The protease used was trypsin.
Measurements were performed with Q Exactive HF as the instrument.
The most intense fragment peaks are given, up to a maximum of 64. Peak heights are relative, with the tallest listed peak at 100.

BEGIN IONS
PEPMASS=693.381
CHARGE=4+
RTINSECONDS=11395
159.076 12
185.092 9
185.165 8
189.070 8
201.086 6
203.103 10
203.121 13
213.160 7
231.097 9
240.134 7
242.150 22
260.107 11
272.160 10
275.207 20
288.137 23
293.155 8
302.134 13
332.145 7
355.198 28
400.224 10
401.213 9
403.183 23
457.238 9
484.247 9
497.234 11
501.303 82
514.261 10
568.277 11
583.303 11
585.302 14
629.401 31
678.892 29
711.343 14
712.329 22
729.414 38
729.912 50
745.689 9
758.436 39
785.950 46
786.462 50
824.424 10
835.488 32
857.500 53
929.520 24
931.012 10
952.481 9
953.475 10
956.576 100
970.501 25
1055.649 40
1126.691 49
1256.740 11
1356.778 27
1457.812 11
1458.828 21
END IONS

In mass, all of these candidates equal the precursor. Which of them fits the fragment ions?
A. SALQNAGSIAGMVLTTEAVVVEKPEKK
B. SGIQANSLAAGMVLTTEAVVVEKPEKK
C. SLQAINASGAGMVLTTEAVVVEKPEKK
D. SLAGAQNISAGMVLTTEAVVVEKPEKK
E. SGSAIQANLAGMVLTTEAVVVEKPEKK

Answer: A
b and y ions matched to peaks: 21 for A, 17 for B, 17 for C, 18 for D and 16 for E.

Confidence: 99%
Annotation:
* 275.21 = y2
* 501.30 = y4
* 629.40 = y5
* 758.44 = y6
* 857.50 = y7
* 956.58 = y8
* 1055.65 = y9
* 1126.69 = y10
* 1356.78 = y12
* 678.89 = y12^2+
* 1457.81 = y13
* 729.41 = y13^2+
* 785.95 = y14^2+
* 835.49 = y15^2+
* 929.52 = y17^2+
* 159.08 = b2
* 272.16 = b3
* 400.22 = b4
* 514.26 = b5
* 585.30 = b6
* 970.50 = b11
* 242.15 = y4-H2O^2+
* 497.23 = b5-NH3
* 568.28 = b6-NH3
* 711.34 = b8-H2O
* 712.33 = b8-NH3
* 824.42 = b9-H2O
* 952.48 = b11-H2O
* 953.48 = b11-NH3
* 185.09 = int. TT-H2O
* 185.17 = int. VL-CO
* 189.07 = int. GM
* 201.09 = int. EA
* 203.10 = int. TT
* 213.16 = int. VL
* 231.10 = int. TE
* 260.11 = int. AGM
* 288.14 = int. GMV
* 302.13 = int. TEA
* 332.15 = int. TTE
* 355.20 = int. EKP
* 403.18 = int. TTEA
* 729.91 = y13^2+ isotope